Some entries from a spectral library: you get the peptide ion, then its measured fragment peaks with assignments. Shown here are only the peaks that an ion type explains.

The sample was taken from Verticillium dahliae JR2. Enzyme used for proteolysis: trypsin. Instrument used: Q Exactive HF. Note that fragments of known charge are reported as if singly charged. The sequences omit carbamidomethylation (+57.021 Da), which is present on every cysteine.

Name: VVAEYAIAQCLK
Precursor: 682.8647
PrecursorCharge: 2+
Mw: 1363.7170
mz: [129.1024, 130.0865, 136.0758, 147.1128, 171.1139, 171.1491, 173.0919, 199.1441, 201.0869, 235.1082, 260.1968, 270.1810, 274.1221, 300.1553, 346.1386, 360.1337, 364.1499, 399.2238, 420.2271, 463.2173, 473.2177, 530.2727, 531.2620, 548.2835, 619.3229, 633.3203, 732.4077, 803.4442, 966.5081, 1077.5461, 1095.5480, 1166.5861]
int: [4, 4, 15, 8, 8, 100, 7, 71, 20, 6, 5, 27, 3, 11, 3, 9, 20, 10, 27, 5, 4, 6, 11, 23, 59, 4, 41, 47, 44, 4, 19, 62]
ann: ["y1-H2O", "y1-NH3", "imm. Y", "y1", "internal VA", "a2", "internal AE-CO", "b2", "internal AE", "internal YA", "y2", "b3", "internal CL", "internal VAE", "internal AEY-H2O", "internal AQC", "internal AEY", "b4", "y3", "internal VAEY", "internal IAQC", "y4-H2O", "y4-NH3", "y4", "y5", "b6", "y6", "y7", "y8", "y9-H2O", "y9", "y10"]
Probability: 0.99

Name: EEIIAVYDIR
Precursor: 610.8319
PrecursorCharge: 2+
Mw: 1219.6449
mz: [86.0971, 102.0553, 136.0756, 157.1331, 175.1194, 185.1284, 231.0977, 241.0823, 259.0926, 288.2031, 354.1653, 372.1752, 467.2524, 566.2952, 665.3607, 736.3993, 849.4826, 962.5669]
int: [81, 8, 18, 11, 26, 9, 23, 17, 68, 100, 14, 17, 12, 20, 30, 88, 52, 20]
ann: ["imm. L/I", "a1", "imm. Y", "internal IA-CO", "y1", "internal IA", "a2", "b2-H2O", "b2", "y2", "b3-H2O", "b3", "b4-H2O", "y4", "y5", "y6", "y7", "y8"]
Probability: 0.99

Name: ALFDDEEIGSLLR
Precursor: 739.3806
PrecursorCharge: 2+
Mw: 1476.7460
mz: [120.0811, 157.1337, 175.1193, 185.1287, 231.0608, 233.1644, 235.1077, 245.0764, 259.0921, 261.1599, 263.1026, 271.1772, 288.2039, 332.1966, 360.1043, 374.1201, 376.1867, 378.1295, 401.2853, 447.2256, 488.3206, 507.1717, 545.3407, 658.4250, 769.4543, 787.4683, 898.4940, 916.5106, 1031.5374, 1128.5511, 1146.5635, 1293.6321]
int: [100, 92, 22, 53, 2, 9, 11, 7, 2, 4, 18, 3, 9, 6, 5, 7, 4, 24, 8, 2, 11, 5, 97, 60, 3, 52, 6, 42, 58, 2, 86, 71]
ann: ["imm. F", "a2", "y1", "b2", "internal DD", "internal LF-CO", "internal FD-CO", "internal DE", "internal EE", "internal LF", "internal FD", "y2-NH3", "y2", "b3", "internal DDE", "internal DEE", "internal LFD", "internal FDD", "y3", "b4", "y4", "internal FDDE", "y5", "y6", "y7-H2O", "y7", "y8-H2O", "y8", "y9", "y10-H2O", "y10", "y11"]
Probability: 0.99